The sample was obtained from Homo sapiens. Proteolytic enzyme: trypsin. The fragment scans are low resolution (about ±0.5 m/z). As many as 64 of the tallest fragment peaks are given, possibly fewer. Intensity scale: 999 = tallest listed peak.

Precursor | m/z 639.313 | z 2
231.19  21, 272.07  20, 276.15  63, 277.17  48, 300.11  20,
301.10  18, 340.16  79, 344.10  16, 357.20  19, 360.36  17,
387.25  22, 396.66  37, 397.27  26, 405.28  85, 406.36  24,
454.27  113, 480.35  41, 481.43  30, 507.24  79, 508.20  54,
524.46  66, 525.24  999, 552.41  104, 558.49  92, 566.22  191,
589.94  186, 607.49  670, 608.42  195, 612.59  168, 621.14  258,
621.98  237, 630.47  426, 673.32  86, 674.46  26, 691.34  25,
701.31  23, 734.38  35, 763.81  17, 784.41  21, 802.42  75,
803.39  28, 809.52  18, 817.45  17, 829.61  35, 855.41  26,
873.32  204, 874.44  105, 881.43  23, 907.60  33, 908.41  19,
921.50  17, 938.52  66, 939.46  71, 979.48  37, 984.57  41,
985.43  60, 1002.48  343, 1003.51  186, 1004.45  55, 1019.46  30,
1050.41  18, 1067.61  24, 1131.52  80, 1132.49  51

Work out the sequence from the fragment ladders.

The precursor is at m/z 639.313, its charge is 2+, and its neutral mass is 1276.611 Da.

The y series goes from the C-terminus, and its starting value is water plus a proton (19.018):
y ion 397.27: +378.25 = a stretch that the mass alone does not identify
y ion 673.32: +276.05 = a gap consistent with E + F, or E + M(+15.99), or L/I + Y
y ion 802.42: +129.10 = E
y ion 873.32: +70.90 = A
y ion 1002.48: +129.16 = E
From the end of the y ladder to the whole peptide (MH+): 275.14 = a gap consistent with C(+57.02) + D, or F + K/Q, or K/Q + M(+15.99)

b series, read from the N-terminus, beginning at a proton (1.007):
b2 276.15: +275.14 = a gap consistent with C(+57.02) + D, or F + K/Q, or K/Q + M(+15.99)
b3 405.28: +129.13 = E
b ion 734.38: +329.10 = a stretch that the mass alone does not identify
b ion 881.43: +147.05 = tentatively F, or M(+15.99)
b ion 1131.52: +250.09 = a gap consistent with H + L/I, or S + Y
The whole peptide (MH+ - H2O) lies 128.09 above the last b ion, matching K/Q

Joining the ladders at b 734.38 and y 673.32: 129.07 = E

These singly charged ions give only part of the sequence: {275.14}EAEE{147.05}{250.09}(K/Q).

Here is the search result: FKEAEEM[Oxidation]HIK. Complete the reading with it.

The gap of 275.14 is FK, calculated 275.163.
The gap of 147.05 is M[Oxidation], calculated 147.035.
The gap of 250.09 is HI, calculated 250.143.
Peptide mass: 1276.612 Da (calculated).

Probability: 99%
Labelled peaks: 276.15 b2; 387.25 b3-H2O; 397.27 y3; 405.28 b3; 406.36 b3 M+1; 566.22 b9++ or y9++; 630.47 p-H2O++; 673.32 y5; 674.46 y5 M+1; 734.38 b6; 784.41 y6-H2O; 802.42 y6; 803.39 y6 M+1; 855.41 y7-H2O; 873.32 y7; 874.44 y7 M+1; 881.43 b7; 984.57 y8-H2O; 985.43 y8-NH3; 1002.48 y8; 1003.51 y8 M+1; 1131.52 b9; 1132.49 b9 M+1